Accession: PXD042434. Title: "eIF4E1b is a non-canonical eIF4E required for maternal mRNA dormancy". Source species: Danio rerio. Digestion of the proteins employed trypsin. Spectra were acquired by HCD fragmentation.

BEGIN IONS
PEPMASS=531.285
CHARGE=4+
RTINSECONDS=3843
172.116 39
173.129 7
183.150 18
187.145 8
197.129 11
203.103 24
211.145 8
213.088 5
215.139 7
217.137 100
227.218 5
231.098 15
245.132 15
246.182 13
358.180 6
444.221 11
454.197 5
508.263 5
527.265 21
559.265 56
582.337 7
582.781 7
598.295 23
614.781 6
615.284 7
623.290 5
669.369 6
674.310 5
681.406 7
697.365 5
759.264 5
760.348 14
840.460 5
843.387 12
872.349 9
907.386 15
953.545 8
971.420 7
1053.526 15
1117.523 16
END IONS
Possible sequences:
- RTGEPGVEETILEGHIGVTK 90%
Mods: none | Calculated mass: 2121.1066 Da | Source protein: ubiquitinyl hydrolase 1 (usp9, A0A8M2BF50) | Residues: 1420-1439 | Measured neutral mass: 2121.111 Da
Ions assigned:
ion	m/z
b4	444.221
b6	598.295
a7	669.369
b7	697.365
y8	840.460
y9	953.545